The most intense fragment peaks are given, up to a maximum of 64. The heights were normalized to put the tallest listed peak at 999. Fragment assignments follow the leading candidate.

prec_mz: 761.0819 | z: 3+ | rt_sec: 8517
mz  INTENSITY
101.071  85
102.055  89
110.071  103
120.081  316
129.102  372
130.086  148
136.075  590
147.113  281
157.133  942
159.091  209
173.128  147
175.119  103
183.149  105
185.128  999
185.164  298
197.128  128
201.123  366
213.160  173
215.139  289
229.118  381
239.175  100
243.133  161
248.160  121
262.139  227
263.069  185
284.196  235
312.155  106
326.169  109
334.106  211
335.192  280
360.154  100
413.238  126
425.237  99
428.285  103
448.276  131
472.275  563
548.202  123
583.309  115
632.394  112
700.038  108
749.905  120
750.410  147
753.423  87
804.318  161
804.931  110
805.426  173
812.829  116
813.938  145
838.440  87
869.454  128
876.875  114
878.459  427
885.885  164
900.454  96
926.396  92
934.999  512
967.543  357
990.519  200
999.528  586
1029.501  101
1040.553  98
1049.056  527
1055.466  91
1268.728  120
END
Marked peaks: 147.113 y1, 248.160 y2, 335.192 y3, 448.276 y4, 632.394 y6, 1268.728 y11, 813.938 y14^2+, 878.459 y15^2+, 934.999 y16^2+, 999.528 y17^2+, 1049.056 y18^2+, 185.128 b2, 284.196 b3, 413.238 b4, 129.102 y1-H2O, 130.086 y1-NH3, 804.931 y14-H2O^2+, 805.426 y14-NH3^2+, 869.454 y15-H2O^2+, 990.519 y17-H2O^2+, 157.133 a2, 173.128 int LS-CO, 185.164 int LV-CO, 201.123 int LS, 213.160 int LV, 215.139 int EL-CO, 229.118 int VE, 243.133 int EL, 102.055 imm. E, 110.071 imm. H
Proposed sequence: ALVELENTE[Methyl]HELKEALLSTK
Confidence: tentative
Competing matches: ALVELE[Methyl]NTEHELKEALLSTK [doubtful]; ALVELENTEHELKE[Methyl]ALLSTK [doubtful]; ALVELENTEHE[Methyl]LKEALLSTK [doubtful]
These differ only in where the modification sits.

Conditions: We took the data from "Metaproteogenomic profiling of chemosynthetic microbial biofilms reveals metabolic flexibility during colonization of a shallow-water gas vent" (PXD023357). Sample details: organism: microbial mat metagenome (Epsilon- and Gammaproteobacteria); material: filamentous microbial biofilm; setting: shallow-water marine gas vent, about 3 m depth; extract: total protein, Laemmli buffer and urea, in-gel trypsin digest; method: label-free nanoLC-MS/MS, C18, Q Exactive HF, data-dependent acquisition. The proteins underwent trypsin digestion.